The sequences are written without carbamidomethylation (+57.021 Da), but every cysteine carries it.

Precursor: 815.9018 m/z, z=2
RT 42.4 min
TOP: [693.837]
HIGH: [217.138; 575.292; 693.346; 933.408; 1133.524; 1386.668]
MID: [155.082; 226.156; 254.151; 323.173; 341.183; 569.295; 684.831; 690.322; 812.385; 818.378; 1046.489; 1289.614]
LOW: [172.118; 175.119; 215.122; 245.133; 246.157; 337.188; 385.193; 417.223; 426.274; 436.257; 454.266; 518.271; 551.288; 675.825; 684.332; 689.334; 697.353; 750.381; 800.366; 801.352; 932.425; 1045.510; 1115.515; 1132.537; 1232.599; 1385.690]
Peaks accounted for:
ion	m/z
y1	175.119
y2	246.157
y4	417.223
y5	518.271
y6	575.292
y7	690.322
y8	818.378
y9	933.408
y10	1046.489
y11	1133.524
y12	1232.599
y13	1289.614
y14	1386.668
y14²⁺	693.837
y15²⁺	750.381
b2	245.133
y8-H2O	800.366
y8-NH3	801.352
y11-H2O	1115.515
y14-H2O²⁺	684.831
a2	217.138
PG internal	155.082
PGV internal	254.151
PGVS internal	341.183
PGVSL internal	454.266
PGVSLD internal	569.295
Candidate: MIPGVSLDQN[Deamidated]GTGNAR, probability 0.98
PTMs: deamidation on N10
Calculated mass: 1629.7781 Da
Precursor error: +6.7 ppm
Bonds covered: 14 of 15
Organism: Homo sapiens
Observed mass: 1629.789 Da
Residues the ladder does not order: G13-N14

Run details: In terms of species, the sample is from Homo sapiens. Frag. method: HCD.